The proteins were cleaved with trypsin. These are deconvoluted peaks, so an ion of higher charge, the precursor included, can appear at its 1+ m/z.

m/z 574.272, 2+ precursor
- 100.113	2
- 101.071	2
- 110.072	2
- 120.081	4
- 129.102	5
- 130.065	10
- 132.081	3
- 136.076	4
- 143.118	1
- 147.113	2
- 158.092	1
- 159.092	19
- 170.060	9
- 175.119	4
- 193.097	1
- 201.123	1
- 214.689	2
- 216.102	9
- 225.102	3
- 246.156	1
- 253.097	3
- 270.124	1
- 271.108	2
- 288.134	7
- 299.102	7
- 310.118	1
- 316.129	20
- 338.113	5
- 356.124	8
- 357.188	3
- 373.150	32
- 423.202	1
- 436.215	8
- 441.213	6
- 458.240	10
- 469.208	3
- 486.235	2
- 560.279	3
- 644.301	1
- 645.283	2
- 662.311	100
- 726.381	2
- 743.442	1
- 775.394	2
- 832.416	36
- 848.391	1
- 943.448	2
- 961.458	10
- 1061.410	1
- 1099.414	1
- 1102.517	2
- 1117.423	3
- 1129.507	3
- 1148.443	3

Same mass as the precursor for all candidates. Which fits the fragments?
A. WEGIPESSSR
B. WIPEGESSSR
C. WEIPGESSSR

Answer: A

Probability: 99%
Fragment annotation: 158.092 -> y1-NH3, 159.092 -> Imm-W, 175.119 -> y1, 288.134 -> a2, 316.129 -> b2, 373.150 -> b3, 436.215 -> y4, 458.240 -> a4, 486.235 -> b4, 644.301 -> y6-H2O, 645.283 -> y6-NH3, 662.311 -> y6, 775.394 -> y7, 832.416 -> y8, 943.448 -> y9-H2O, 961.458 -> y9